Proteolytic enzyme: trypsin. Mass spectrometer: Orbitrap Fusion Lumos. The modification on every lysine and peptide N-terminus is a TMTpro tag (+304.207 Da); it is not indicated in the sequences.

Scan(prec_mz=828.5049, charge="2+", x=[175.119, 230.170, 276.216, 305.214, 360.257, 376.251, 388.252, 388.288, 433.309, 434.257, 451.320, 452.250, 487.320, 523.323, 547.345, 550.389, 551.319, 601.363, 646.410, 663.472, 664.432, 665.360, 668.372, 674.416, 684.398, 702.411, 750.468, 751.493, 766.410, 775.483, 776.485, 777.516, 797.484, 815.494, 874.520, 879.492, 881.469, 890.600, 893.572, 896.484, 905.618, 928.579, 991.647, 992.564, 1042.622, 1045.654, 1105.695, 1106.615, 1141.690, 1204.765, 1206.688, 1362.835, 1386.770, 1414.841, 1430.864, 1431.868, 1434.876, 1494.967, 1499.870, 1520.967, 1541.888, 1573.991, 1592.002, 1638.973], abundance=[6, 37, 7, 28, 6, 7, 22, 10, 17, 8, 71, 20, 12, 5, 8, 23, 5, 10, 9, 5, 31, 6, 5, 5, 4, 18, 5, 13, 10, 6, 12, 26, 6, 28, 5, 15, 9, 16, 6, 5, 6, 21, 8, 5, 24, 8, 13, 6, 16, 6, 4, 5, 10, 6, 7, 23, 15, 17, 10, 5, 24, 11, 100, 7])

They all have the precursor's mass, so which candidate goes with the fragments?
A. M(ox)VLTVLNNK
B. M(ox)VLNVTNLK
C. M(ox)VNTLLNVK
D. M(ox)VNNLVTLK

Option C.

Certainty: 99%
Peaks accounted for:
- 451.320: y1
- 664.432: y3
- 815.494: b5-CH4SO
- 305.214: intact tag
- 777.516: y4
- 1042.622: b7-CH4SO
- 550.389: y2
- 928.579: b6-CH4SO
- 452.250: b1
- 702.411: b4-CH4SO
- 433.309: y1-H2O
- 1141.690: b8-CH4SO
- 890.600: y5
- 879.492: b5
- 1105.695: y7
- 487.320: y6-H2O++
- 766.410: b4
- 601.363: b3-CH4SO
- 991.647: y6
- 1106.615: b7
- 665.360: b3
- 1204.765: y8
- 523.323: a2
- 551.319: b2